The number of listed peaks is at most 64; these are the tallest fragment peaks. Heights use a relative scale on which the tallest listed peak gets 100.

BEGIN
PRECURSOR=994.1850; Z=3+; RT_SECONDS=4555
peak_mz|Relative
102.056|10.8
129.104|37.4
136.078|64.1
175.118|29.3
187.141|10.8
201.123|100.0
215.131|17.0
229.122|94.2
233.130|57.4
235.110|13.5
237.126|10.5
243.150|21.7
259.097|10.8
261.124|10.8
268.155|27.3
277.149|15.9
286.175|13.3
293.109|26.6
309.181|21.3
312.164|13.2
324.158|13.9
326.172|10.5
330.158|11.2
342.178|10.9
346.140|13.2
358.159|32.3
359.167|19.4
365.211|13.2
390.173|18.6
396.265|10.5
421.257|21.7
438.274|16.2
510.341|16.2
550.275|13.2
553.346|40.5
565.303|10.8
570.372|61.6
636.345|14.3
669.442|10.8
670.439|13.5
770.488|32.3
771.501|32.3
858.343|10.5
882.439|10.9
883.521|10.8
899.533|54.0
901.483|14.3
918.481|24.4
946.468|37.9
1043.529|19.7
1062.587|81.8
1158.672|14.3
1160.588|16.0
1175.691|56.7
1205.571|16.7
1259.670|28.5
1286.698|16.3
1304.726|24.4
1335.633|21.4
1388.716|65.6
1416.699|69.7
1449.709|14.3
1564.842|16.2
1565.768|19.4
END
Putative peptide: VEELPALRESYEPYELYETVPGLKR
ID confidence: fairly confident, 90%
Elemental formula: C136H210N32O43 | Backbone bonds with an ion: 11 of 24 | Species: Corynebacterium glutamicum | Neutral mass: 2979.533 Da
Fragment annotation:
imm. E 102.056
imm. Y 136.078
y1 175.118
a2 201.123
b2 229.122
int PY-CO 233.130
int PY 261.124
b3 358.159
y5-NH3 553.346
y5 570.372
y6 669.442
y7 770.488
y8 899.533
y9 1062.587
y10-NH3 1158.672
y10 1175.691
y11-H2O 1286.698
y11 1304.726
b12 1416.699
y13 1564.842

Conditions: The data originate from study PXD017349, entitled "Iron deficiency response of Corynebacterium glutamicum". Sample organism: Corynebacterium glutamicum ATCC 13032. Recorded for this sample: strain: ATCC 13032; genotype: wild type; material: cells; medium: glucose minimal medium; time: late exponential phase; treatment: regular iron; dose: 36 µM iron. Digestion of the proteins employed trypsin. Source instrument: TripleTOF 6600.